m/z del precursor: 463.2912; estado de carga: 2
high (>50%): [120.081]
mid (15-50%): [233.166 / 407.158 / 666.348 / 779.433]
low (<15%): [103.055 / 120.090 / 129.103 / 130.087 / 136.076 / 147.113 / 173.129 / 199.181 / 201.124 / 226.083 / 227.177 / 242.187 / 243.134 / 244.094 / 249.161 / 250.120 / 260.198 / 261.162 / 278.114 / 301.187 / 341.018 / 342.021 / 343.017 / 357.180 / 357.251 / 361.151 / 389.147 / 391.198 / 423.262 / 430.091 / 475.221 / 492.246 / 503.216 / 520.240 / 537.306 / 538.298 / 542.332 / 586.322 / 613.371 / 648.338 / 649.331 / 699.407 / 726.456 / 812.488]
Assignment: ILINDPLK
Posterior probability: 80%
Other contenders: ILINDPIK, 10%
Observed mass: 924.568 Da
What each peak is (first sequence):
mz,ion
129.103,y1-H2O
130.087,y1-NH3
147.113,y1
199.181,a2
227.177,b2
242.187,y2-H2O
260.198,y2
357.251,y3
586.322,y5
699.407,y6
812.488,y7

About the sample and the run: Sample species: Saccharomyces cerevisiae. Sample details: material: mitochondria; genotype: wild type; method: Orbitrap Exploris 480, DDA positive mode. Digestion: trypsin. The fragments were produced by HCD.